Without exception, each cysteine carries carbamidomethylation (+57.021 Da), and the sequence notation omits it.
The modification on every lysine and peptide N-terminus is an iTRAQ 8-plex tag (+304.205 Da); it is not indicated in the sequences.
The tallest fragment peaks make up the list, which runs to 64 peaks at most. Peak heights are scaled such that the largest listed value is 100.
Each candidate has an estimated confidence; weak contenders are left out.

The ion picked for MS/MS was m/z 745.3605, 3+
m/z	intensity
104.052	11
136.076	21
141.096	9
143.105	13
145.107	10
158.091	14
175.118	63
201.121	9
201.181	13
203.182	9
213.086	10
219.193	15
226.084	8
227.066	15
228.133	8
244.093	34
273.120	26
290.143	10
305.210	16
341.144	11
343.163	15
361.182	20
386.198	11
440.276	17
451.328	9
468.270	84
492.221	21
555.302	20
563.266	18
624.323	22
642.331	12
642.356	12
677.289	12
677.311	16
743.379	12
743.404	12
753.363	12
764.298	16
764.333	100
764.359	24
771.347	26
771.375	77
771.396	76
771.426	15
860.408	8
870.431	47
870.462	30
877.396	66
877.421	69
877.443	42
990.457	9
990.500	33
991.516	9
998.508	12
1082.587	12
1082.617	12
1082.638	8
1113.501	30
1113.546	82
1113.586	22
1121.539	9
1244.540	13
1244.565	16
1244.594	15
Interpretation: YSSEVQDMILSNAMADR (99%)
Mods: only the fixed ones; Formula: C86[13C]7H152N25[15N]O33S2; Monoisotopic mass: 2233.0662 Da; Precursor error: -2.9 ppm; Bond coverage: 16 of 16
Peak annotations:
104.052	11	imm. M
136.076	21	imm. Y
141.096	9	?
143.105	13	?
145.107	10	?
158.091	14	y1-NH3
175.118	63	y1
201.121	9	internal LS
201.181	13	?
203.182	9	?
213.086	10	?
219.193	15	?
226.084	8	?
227.066	15	?
228.133	8	internal VQ
244.093	34	internal QD
273.120	26	y2-NH3
290.143	10	y2
305.210	16	whole tag
341.144	11	?
343.163	15	?
361.182	20	y3
386.198	11	?
440.276	17	a1
451.328	9	?
468.270	84	b1
492.221	21	y4
555.302	20	b2
563.266	18	y5
624.323	22	b3-H2O
642.331	12	b3
642.356	12	?
677.289	12	?
677.311	16	y6
743.379	12	?
743.404	12	?
753.363	12	b4-H2O
764.298	16	?
764.333	100	y7
764.359	24	?
771.347	26	?
771.375	77	b4
771.396	76	?
771.426	15	?
860.408	8	y8-NH3
870.431	47	?
870.462	30	b5
877.396	66	?
877.421	69	y8
877.443	42	?
990.457	9	?
990.500	33	y9
991.516	9	?
998.508	12	b6
1082.587	12	?
1082.617	12	?
1082.638	8	?
1113.501	30	?
1113.546	82	b7
1113.586	22	?
1121.539	9	y10
1244.540	13	?
1244.565	16	b8
1244.594	15	?

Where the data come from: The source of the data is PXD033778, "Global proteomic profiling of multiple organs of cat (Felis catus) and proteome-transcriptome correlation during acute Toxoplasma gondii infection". Derived from Felis catus. Sample conditions: time: 7 days post-infection. Proteins were cut into peptides with trypsin. Acquisition instrument: TripleTOF 5600.